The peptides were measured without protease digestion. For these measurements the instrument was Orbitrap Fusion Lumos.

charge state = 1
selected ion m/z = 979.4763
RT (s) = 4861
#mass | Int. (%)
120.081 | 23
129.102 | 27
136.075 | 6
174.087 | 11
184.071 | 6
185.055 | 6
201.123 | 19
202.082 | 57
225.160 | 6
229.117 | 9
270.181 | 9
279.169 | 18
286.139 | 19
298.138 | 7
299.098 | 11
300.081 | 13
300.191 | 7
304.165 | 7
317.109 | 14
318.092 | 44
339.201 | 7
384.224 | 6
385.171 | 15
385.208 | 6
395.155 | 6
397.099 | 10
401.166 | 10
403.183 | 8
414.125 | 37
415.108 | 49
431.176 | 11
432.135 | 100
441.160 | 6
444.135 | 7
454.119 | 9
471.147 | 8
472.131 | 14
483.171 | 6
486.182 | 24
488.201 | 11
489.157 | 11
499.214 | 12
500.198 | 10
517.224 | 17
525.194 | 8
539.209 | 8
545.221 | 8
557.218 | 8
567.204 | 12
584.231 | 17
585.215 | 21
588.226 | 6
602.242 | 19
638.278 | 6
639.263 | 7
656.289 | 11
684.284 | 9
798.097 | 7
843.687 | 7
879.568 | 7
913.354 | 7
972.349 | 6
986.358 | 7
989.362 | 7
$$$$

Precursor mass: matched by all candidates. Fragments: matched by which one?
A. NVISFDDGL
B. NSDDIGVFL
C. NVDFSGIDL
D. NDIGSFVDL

(B)

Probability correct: 99%
Peak assignments:
120.081 F immonium
174.087 a2
201.123 internal DI-CO
202.082 b2
229.117 internal DI
270.181 internal IGV
279.169 y2
286.139 internal DIG
300.081 internal SDD-H2O
304.165 internal GVF
317.109 b3
318.092 internal SDD
385.208 internal DIGV
401.166 internal DDIG
414.125 b4-H2O
415.108 b4-NH3
431.176 internal SDDI
432.135 b4
517.224 a5
545.221 b5
584.231 b6-H2O
585.215 b6-NH3
602.242 b6
684.284 b7-NH3